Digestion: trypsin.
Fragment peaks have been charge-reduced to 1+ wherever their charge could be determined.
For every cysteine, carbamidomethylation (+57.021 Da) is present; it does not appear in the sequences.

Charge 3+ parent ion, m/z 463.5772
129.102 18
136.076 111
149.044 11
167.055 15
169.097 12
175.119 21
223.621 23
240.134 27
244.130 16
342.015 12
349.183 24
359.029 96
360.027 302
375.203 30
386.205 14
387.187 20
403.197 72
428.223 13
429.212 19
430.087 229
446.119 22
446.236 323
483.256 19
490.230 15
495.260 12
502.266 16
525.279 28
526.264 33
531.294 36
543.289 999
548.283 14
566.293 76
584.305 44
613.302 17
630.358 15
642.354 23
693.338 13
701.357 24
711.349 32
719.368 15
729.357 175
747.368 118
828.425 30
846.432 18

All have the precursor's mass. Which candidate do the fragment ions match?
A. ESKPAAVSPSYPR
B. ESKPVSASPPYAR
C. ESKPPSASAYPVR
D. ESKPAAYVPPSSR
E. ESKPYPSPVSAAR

Select D (ESKPAAYVPPSSR). Count of matched b and y ions: 2 for A, 1 for B, 2 for C, 9 for D and 1 for E.

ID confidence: 99%
Identified fragments:
136.076 imm Y
169.097 internal-PA
175.119 y1
223.621 y4++
240.134 internal-PAA
349.183 y3
403.197 internal-PAAY
428.223 y4-H2O
429.212 y4-NH3
446.236 y4
495.260 b5-H2O
502.266 internal-PAAYV
525.279 y5-H2O
526.264 y5-NH3
543.289 y5
566.293 b6-H2O
584.305 b6
642.354 y6
719.368 a7
729.357 b7-H2O
747.368 b7
828.425 b8-H2O
846.432 b8